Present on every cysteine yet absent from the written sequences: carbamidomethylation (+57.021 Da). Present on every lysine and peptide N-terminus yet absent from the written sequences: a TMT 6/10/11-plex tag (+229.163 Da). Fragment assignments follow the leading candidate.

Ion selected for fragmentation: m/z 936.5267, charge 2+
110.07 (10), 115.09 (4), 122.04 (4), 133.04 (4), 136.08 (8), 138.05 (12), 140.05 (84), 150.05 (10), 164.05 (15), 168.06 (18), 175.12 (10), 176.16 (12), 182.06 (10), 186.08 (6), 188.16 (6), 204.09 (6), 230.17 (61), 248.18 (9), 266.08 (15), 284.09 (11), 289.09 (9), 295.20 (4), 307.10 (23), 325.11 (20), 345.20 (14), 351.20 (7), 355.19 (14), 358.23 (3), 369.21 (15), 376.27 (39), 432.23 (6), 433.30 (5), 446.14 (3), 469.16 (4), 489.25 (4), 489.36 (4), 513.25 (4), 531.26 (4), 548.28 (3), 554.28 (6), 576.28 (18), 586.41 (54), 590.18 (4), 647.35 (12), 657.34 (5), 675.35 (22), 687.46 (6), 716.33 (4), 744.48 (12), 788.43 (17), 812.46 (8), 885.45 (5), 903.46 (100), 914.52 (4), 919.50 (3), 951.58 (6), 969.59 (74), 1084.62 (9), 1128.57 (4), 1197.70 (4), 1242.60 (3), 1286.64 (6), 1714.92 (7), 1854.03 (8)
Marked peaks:
* 376.27 = y(1)
* 489.36 = y(2)
* 586.41 = y(3)
* 687.46 = y(4)
* 744.48 = y(5)
* 969.59 = y(7)
* 1084.62 = y(8)
* 1197.70 = y(9)
* 345.20 = b(1)
* 432.23 = b(2)
* 489.25 = b(3)
* 576.28 = b(4)
* 675.35 = b(5)
* 788.43 = b(6)
* 903.46 = b(7)
* 1128.57 = b(9)
* 1286.64 = b(11)
* 951.58 = y(7)-18
* 657.34 = b(5)-18
* 885.45 = b(7)-18
* 548.28 = a(4)
* 647.35 = a(5)
* 230.17 = tag ion
Leading candidate: DSGSVIDPQGTPLK (0.99)
Modified residues: only the fixed ones | Theoretical neutral mass: 1871.0406 Da | Error: -0.9 ppm | Bond coverage: 12 of 13 | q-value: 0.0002 | Protein: Uncharacterized protein (NEMVEDRAFT_v1g246277, A7SMY8) | Protein's organism: Nematostella vectensis | Observed mass: 1871.039 Da | Order not shown by the fragments: P8-Q9

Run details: Organism of origin: Nematostella vectensis. Sample conditions: material: decellularized mesoglea (extracellular matrix). enzyme=trypsin. The mass spectrometer was Q Exactive.